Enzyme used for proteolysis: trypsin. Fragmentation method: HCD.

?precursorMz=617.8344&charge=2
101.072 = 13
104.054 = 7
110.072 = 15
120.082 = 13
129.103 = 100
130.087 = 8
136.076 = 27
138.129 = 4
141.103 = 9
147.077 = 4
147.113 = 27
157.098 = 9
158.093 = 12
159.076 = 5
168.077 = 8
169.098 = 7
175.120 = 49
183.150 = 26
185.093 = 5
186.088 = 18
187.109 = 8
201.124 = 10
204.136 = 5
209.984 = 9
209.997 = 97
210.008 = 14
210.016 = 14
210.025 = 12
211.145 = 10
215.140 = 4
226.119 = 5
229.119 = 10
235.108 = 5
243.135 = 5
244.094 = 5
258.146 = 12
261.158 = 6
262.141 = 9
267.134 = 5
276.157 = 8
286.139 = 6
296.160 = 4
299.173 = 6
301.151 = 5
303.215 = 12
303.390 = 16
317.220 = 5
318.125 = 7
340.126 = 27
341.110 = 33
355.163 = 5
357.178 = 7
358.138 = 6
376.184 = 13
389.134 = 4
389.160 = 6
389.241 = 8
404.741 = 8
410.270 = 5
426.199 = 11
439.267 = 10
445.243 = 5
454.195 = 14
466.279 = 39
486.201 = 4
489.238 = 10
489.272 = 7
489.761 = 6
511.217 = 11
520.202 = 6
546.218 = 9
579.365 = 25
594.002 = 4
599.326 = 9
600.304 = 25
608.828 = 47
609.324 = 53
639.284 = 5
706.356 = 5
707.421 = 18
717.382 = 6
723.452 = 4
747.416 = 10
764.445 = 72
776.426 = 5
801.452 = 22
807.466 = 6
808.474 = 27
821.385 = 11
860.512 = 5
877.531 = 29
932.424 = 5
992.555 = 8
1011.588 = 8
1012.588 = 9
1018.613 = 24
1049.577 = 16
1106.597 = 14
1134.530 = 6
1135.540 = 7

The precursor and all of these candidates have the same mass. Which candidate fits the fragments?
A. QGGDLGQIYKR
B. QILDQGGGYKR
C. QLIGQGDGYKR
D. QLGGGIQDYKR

Best fit: A
Matching the b and y ions to the spectrum gives 13 for A, 4 for B, 4 for C and 5 for D.

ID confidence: very strong
Ion assignments: a1 101.072 | imm(Y) 136.076 | a2 158.093 | b2-H2O 168.077 | y1 175.120 | b2 186.088 | DL-CO internal 201.124 | DL internal 229.119 | GDL internal 286.139 | LGQ internal 299.173 | y2 303.215 | b4-H2O 340.126 | b4-NH3 341.110 | b4 358.138 | y7 2+ 439.267 | b5-NH3 454.195 | y3 466.279 | b6-NH3 511.217 | y4 579.365 | precursor-H2O 2+ 608.828 | precursor-NH3 2+ 609.324 | y5 707.421 | y6-NH3 747.416 | y6 764.445 | y7-NH3 860.512 | y7 877.531 | y8 992.555 | y9 1049.577 | y10 1106.597